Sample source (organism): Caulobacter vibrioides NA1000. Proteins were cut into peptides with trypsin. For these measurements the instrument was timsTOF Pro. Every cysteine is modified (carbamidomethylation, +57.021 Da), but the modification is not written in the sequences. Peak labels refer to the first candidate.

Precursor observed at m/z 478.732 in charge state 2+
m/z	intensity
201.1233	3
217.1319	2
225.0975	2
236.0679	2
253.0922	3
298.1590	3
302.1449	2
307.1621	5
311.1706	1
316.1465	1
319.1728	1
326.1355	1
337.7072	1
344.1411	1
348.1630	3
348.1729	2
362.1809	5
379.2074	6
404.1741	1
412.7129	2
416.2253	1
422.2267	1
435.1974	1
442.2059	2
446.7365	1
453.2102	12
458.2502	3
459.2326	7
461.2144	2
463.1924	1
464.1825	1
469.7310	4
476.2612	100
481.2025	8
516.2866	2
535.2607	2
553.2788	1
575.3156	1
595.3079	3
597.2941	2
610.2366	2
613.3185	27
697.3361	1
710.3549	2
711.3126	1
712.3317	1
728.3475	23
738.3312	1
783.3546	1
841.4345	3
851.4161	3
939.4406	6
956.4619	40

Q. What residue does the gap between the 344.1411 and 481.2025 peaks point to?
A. The gap comes to 137.0614. The residue that fits is histidine (H), residue mass 137.0589.

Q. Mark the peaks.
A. {"379.2074": "y3", "476.2612": "y4", "613.3185": "y5", "307.1621": "y5^2", "728.3475": "y6", "841.4345": "y7", "344.1411": "b3", "481.2025": "b4", "362.1809": "y3-NH3", "458.2502": "y4-H2O", "459.2326": "y4-NH3", "711.3126": "y6-NH3", "326.1355": "b3-H2O", "463.1924": "b4-H2O", "201.1233": "a2", "316.1465": "a3", "453.2102": "a4", "469.7310": "precursor-H2O^2", "956.4619": "precursor", "225.0975": "int(DH-CO)", "253.0922": "int(DH)"}

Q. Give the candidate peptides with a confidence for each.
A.
1. DLDHPFGR [0.99]

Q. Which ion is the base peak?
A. What appears at m/z 476.2612 is y4, namely the last 4 residues (PFGR), charge 1+.

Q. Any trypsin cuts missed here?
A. Missed sites: 0.

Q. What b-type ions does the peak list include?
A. b3 and b4.